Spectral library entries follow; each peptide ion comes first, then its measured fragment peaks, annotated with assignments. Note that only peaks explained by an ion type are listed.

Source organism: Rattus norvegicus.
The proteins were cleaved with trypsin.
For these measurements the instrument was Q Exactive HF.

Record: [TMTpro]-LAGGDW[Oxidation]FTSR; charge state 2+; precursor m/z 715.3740
120.081 27 <Imm-F>
158.092 4 <y1-NH3>
175.119 18 <y1>
245.124 3 <y2-NH3>
262.151 3 <y2>
305.214 11 <whole tag>
346.171 3 <y3-NH3>
390.304 6 <a1>
418.298 16 <b1>
489.336 6 <b2>
546.357 3 <b3>
603.379 3 <b4>
694.331 13 <y5-H2O>
695.314 3 <y5-NH3>
712.341 100 <y5>
718.406 41 <b5>
920.480 8 <b6>
941.410 6 <y8>
1012.449 14 <y9>
1429.739 69 <prec>
Chance of being right: 90%

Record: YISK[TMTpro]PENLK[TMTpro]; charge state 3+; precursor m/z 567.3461
136.076 83 <Imm-Y>
249.160 50 <a2>
277.155 17 <b2>
305.215 68 <whole tag>
341.146 19 <int PEN>
346.176 7 <b3-H2O>
364.187 6 <b3>
451.320 100 <y1>
564.406 11 <y2>
661.421 13 <y3-NH3>
678.448 43 <y3>
796.492 16 <b4>
904.544 14 <y5>
Chance of being right: 99%

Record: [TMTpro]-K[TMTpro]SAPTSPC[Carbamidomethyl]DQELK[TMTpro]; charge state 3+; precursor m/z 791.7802
141.102 14 <int AP-CO>
169.097 11 <int AP>
258.091 11 <int PC[Carbamidomethyl]>
305.215 21 <whole tag>
451.320 79 <y1>
564.404 52 <y2>
693.447 35 <y3>
737.516 18 <b1>
776.917 38 <b9^2>
804.479 18 <y4-NH3>
821.506 37 <y4>
824.549 22 <b2>
867.590 32 <a3>
895.586 97 <b3>
936.532 25 <y5>
1065.693 13 <a5>
1093.687 51 <b5>
1096.562 12 <y6>
1152.726 29 <a6>
1162.709 30 <b6-H2O>
1180.718 55 <b6>
1193.616 100 <y7>
1280.652 18 <y8>
1409.807 11 <a8>
1437.801 10 <b8>
1478.748 35 <y10>
1636.814 11 <y12>
1680.887 20 <b10>
1809.928 36 <b11>
1923.019 13 <b12>
Chance of being right: 99%

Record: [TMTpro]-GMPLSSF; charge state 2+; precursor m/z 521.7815
120.081 23 <Imm-F>
147.076 6 <int SS-CO>
157.061 2 <int SS-H2O>
166.086 31 <y1>
175.071 7 <int SS>
183.149 5 <int PL-CO>
211.144 2 <int PL>
235.108 3 <y2-H2O>
253.118 16 <y2>
280.166 7 <int PLS-H2O>
298.176 2 <int PLS>
305.215 3 <whole tag>
322.140 2 <y3-H2O>
362.236 22 <b1>
465.282 14 <a2>
493.276 100 <b2>
590.329 7 <b3>
675.419 13 <a4>
703.414 18 <b4>
762.450 3 <a5>
772.435 10 <b5-H2O>
790.445 6 <b5>
859.467 2 <b6-H2O>
Chance of being right: 99%